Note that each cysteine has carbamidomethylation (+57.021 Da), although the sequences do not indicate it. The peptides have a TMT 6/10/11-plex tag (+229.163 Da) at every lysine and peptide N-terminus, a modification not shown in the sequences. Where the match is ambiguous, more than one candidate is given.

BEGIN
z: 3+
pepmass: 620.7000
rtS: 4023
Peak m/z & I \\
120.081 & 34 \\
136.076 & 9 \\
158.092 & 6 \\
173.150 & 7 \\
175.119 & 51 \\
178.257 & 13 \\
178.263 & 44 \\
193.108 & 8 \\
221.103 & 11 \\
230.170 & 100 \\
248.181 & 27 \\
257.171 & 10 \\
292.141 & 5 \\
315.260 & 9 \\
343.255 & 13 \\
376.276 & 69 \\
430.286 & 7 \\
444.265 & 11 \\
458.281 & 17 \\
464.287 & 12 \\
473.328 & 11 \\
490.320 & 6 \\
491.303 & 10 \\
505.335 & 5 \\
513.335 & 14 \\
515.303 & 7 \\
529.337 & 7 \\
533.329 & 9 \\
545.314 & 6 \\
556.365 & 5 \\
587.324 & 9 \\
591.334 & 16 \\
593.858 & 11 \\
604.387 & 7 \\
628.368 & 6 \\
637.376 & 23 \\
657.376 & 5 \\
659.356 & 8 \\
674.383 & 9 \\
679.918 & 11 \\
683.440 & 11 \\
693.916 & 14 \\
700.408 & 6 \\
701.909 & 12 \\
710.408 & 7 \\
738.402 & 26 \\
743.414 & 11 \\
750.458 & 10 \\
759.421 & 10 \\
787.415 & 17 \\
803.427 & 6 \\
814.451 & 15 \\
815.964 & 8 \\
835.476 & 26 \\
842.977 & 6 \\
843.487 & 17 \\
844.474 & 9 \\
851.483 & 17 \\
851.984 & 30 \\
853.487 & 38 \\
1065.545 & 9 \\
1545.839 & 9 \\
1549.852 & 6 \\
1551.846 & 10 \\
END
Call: LDELKESILADR
P(correct): 99%
Modifications: only the fixed ones; Molecular formula: C76[13C]8H144N18[15N]2O26; Monoisotopic mass: 1859.0770 Da; Precursor mass error: +0.6 ppm; Explained intensity: 35%; Bond coverage: 10 of 11; Order taken from the database: A10-D11
Peak annotations:
mz,ion
158.092,y1-NH3
175.119,y1
230.170,intact tag
315.260,a1
343.255,b1
430.286,a2
458.281,b2
529.337,b5^2+
587.324,b3
593.858,b6^2+
628.368,b7-H2O^2+
637.376,b7^2+
674.383,y6
693.916,b8^2+
700.408,b4
701.909,y10^2+
750.458,b9^2+
759.421,y11^2+
803.427,y7
843.487,b11^2+
Likely co-fragmented peptide: VDFFPTEIGLHK (3+, m/z 621.03): y1 376.276, b2 444.265, y2 513.335, b3 591.334, y4 683.440, b4 738.402, b7 1065.545

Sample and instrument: Source organism: Cricetulus griseus. Experimental condition: tmt channels: CHO-K1-IgG cells, CHL-YN-IgG cells, lung tissue (triplicates); fraction: 12. Digested with trypsin. The mass spectrometer used was Orbitrap Fusion Lumos, with HCD as the fragmentation method.